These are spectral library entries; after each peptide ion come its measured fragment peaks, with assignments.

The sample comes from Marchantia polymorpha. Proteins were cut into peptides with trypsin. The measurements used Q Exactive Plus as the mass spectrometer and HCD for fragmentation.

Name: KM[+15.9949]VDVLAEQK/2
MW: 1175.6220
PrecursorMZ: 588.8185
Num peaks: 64
101.071 10 imm Q
101.107 7 a1
102.055 8 imm E
129.102 100 y1-H2O
130.086 14 y1-NH3
147.112 35 y1
167.118 4
171.112 3
175.118 6
177.102 4
184.108 3
195.112 6
199.108 4
201.086 6 int. AE
212.139 17 b2-CH4SO
219.116 4
239.150 4
240.134 9
257.160 14 y2-H2O
258.108 3 int. EQ
258.144 25 y2-NH3
259.111 7 b2-NH3
275.170 21 y2
276.136 10 b2
291.166 4
311.208 4 b3-CH4SO
314.172 4 int. VDV
362.138 4 int. M[+15.9949]VD
369.177 4
375.205 4 b3
386.203 10 y3-H2O
387.214 4 b7(2+)
404.213 9 y3
426.236 3 b4-CH4SO
461.207 4 int. M[+15.9949]VDV
475.249 16 y4
490.234 6 b4
492.770 7
525.301 5 b5-CH4SO
548.303 14
556.820 62 precursor-CH4SO(2+)
561.308 3
570.270 3
571.295 3 b5-H2O
580.304 27 precursor-NH3(2+)
614.324 6
638.384 5 b6-CH4SO
687.404 11 y6
688.392 3
702.382 11 b6
709.422 5 b7-CH4SO
739.899 3
773.419 11 b7
802.428 18 y7
838.461 9 b8-CH4SO
884.470 4
901.497 35 y8
902.479 18
903.468 3
966.524 3 b9-CH4SO
984.535 21 y9-CH4SO
1030.522 4 b9
1048.529 18 y9
1049.545 6
Assignment confidence: very strong

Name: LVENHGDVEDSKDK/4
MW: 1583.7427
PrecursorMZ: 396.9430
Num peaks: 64
100.076 17
101.071 12
102.055 42 imm E
105.066 9
110.071 20 imm H
120.081 16
127.087 7
129.066 7
129.102 100 y1-H2O
130.086 18 y1-NH3
131.118 7
145.097 12
147.113 23 y1
173.092 11
175.118 20
185.165 72 a2
187.108 7 y3-NH3(2+)
197.128 8
201.123 16
204.134 8
213.159 12 b2
216.133 11
229.118 8
239.136 50 y4(2+)
242.149 11
252.109 7
262.139 27 y2
276.169 8
296.650 8 y5(2+)
303.635 13
312.640 8
352.165 14 y6-H2O(2+)
362.174 11
380.185 13
389.188 8
390.238 13 y3
445.731 12
446.189 11 int. DSKD
452.199 14
477.267 19 y4
491.227 12 y13(3+)
500.756 28
501.249 32
517.261 12
529.777 10
535.191 25
553.195 15
565.259 11 y10(2+)
592.293 39 y5
613.757 7
634.255 10
635.247 7
648.331 11
652.266 31
653.259 12
677.797 10 y12-H2O(2+)
678.292 13 y12-NH3(2+)
686.801 8 y12(2+)
703.319 11 y6-H2O
721.329 21 y6
732.423 10
751.332 8
777.376 16
992.448 8 y9
Assignment confidence: very strong

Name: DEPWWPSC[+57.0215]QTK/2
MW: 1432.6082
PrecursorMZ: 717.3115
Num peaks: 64
100.713 4
101.071 7 imm Q
102.055 5 imm E
104.053 5
115.086 4
120.081 9
125.071 9
129.102 8 y1-H2O
130.065 5
130.087 4 y1-NH3
136.076 13
141.102 4
147.113 8 y1
155.081 4
159.091 10 imm W
171.113 5
173.129 4
175.089 8
175.119 14
181.060 5
185.164 4
187.108 4
199.181 4
201.123 4
203.084 10
213.160 7
215.138 4
217.082 10 a2
245.077 11 b2
248.160 4 y2
256.144 27 int. PW-CO
262.139 4
284.139 51 int. PW
288.202 7
301.165 5
332.127 7
342.130 13 b3
386.133 5
401.286 4
413.689 4
470.217 10 int. PWW
473.181 5 int. PSC[+57.0215]Q
500.211 5 a4
528.206 6 b4
546.297 7
585.231 4
595.276 24 y9(2+)
623.283 6 y5
675.880 8
682.370 4
702.323 6 y6-H2O
707.874 7
720.332 100 y6
795.389 8
875.517 4
906.413 44 y7
925.437 4
943.484 11
955.414 8
1034.483 4
1092.485 6 y8
1102.474 5
1189.536 4 y9
1302.560 4
Assignment confidence: very strong

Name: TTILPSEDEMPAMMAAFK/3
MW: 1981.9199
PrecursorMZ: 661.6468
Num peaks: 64
102.055 11 imm E
104.053 40 imm M
120.081 16 imm F
129.102 6 y1-H2O
130.086 8 y1-NH3
136.075 4
141.102 9
147.112 9 y1
157.097 5
169.096 13
175.106 7 a2
185.091 17 b2-H2O
203.102 10 b2
213.086 65
235.107 47
245.075 7
263.102 11
294.181 7 y2
296.123 4 int. PSE-H2O
298.175 35 b3-H2O
300.135 6 int. MPA
314.134 5 int. PSE
316.186 15 b3
322.186 33
326.170 32
365.217 5 y3
367.694 6
411.153 4
424.236 6
429.161 20 int. PSED
429.270 8 b4
431.176 4 int. MPAM
433.715 44 y8(2+)
436.253 8 y4
457.169 4
475.182 4
502.214 5 int. PAMMA
513.314 8
521.272 4
530.275 35
540.191 5
542.244 4
558.203 22 int. PSEDE
567.296 8 y5
573.251 9 int. PAMMAA
588.264 5
637.331 6
689.242 6 int. PSEDEM
698.334 16 y6
734.381 100
738.358 5
769.370 17 y7
775.407 4
777.830 7 y14(2+)
847.465 20
848.455 5
855.364 4
866.423 71 y8
873.377 4
962.489 16
968.465 7
986.455 9 b9
997.463 6 y9
1059.542 26
Assignment confidence: very strong